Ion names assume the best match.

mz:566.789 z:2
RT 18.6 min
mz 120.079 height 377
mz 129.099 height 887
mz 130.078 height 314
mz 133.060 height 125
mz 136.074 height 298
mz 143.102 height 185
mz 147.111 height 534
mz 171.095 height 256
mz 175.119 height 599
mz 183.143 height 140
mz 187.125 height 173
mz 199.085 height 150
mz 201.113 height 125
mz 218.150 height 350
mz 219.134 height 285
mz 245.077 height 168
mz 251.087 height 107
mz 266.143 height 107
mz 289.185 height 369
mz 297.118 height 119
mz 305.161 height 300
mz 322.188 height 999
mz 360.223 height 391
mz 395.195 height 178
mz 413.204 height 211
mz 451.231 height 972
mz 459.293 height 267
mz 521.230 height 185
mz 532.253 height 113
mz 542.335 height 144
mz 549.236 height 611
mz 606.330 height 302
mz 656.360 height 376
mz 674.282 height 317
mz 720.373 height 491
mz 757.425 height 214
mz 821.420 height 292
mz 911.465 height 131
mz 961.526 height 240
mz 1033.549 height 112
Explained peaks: 147.111 = y1 +K; 218.150 = y2 +A; 289.185 = y3 +A; 360.223 = y4 +A; 459.293 = y5 +V; 606.330 = y6 +M(+15.99); 720.373 = y7 +N; 821.420 = y8 +T; 413.204 = b4; 674.282 = b6 +NM(+15.99); 757.425 = y8-CH4SO; 395.195 = b4-H2O
Peptide call: (-17.03)-QSLTNM(+15.99)VAAAK
Estimated probability: 99%
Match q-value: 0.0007; Measured neutral mass: 1131.563 Da; Order not fixed by the main ion series: Q1-L3

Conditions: Proteins were cut into peptides with trypsin.